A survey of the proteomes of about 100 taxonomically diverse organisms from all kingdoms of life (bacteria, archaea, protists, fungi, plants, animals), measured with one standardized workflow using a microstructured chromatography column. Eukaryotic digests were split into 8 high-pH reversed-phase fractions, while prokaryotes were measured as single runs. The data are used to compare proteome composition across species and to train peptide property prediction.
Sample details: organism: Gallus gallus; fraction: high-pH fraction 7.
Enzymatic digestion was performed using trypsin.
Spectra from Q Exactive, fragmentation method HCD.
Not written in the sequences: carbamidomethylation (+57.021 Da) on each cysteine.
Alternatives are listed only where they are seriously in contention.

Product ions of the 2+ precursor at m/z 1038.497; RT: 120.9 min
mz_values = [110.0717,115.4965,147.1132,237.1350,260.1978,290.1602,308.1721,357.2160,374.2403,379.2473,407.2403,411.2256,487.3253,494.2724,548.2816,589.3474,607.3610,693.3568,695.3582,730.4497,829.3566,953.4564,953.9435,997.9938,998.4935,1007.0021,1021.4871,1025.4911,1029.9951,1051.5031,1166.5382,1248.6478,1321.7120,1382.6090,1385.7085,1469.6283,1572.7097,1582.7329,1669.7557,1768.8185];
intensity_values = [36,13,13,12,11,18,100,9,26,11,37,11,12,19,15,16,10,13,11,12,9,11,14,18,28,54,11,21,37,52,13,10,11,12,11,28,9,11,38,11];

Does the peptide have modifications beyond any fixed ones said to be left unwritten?
No modification to report.

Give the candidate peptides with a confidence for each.
* GLHVSLSTDDPMQFHYTK (0.99)

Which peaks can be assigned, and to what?
110.07 [immonium H], 147.11 [y1+], 237.14 [int HV], 290.16 [b3-H2O+], 308.17 [b3+], 379.25 [a4+], 407.24 [b4+], 411.23 [y3+], 494.27 [b5+], 548.28 [y4+], 589.35 [b6-H2O+], 607.36 [b6+], 695.36 [y5+], 953.46 [y16++], 1025.49 [b10+], 1030.00 [prec-NH3++], 1051.50 [y8+], 1166.54 [y9+], 1382.61 [y11+], 1469.63 [y12+], 1582.73 [y13+], 1669.76 [y14+], 1768.82 [y15+]

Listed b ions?
b3, b4, b5, b6 and b10.

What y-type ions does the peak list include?
y1, y3, y4, y5, y8, y9, y11, y12, y13, y14, y15 and y16.